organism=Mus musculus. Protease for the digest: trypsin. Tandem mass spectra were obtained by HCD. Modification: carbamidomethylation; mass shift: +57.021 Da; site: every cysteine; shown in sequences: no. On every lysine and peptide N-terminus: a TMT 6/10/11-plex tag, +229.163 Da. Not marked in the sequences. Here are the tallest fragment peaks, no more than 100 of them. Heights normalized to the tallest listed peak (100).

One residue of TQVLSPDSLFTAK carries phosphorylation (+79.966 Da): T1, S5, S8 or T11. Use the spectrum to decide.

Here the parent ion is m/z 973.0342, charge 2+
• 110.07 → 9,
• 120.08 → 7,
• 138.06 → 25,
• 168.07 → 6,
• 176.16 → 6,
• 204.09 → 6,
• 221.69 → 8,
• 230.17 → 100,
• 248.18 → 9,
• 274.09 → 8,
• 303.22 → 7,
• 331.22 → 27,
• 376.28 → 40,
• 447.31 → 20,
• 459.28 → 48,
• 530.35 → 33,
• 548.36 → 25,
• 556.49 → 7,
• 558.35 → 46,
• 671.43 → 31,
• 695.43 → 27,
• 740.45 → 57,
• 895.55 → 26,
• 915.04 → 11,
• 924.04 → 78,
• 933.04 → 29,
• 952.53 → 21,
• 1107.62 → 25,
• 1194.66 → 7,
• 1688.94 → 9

Answer: S5 (TQVLS[Phospho]PDSLFTAK). Ion(s) y6+ at 895.55 and y8+ at 1107.62: match for S5, no match for S8. The fragment evidence, b2+ at 459.28, b3+ at 558.35 and b4+ at 671.43, agrees with S5 but not with T1. Take y3+ at 548.36, y4+ at 695.43 and y6+ at 895.55: this evidence fits S5 and not T11.

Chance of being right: 99%
Fragment annotation:
  120.08 imm(F)
  230.17 whole tag
  303.22 a1+
  331.22 b1+
  376.28 y1+
  447.31 y2+
  459.28 b2+
  530.35 a3+
  548.36 y3+
  558.35 b3+
  671.43 b4+
  695.43 y4+
  740.45 b5-H3PO4+
  895.55 y6+
  924.04 precursor-H3PO4++
  952.53 b7-H3PO4+
  1107.62 y8+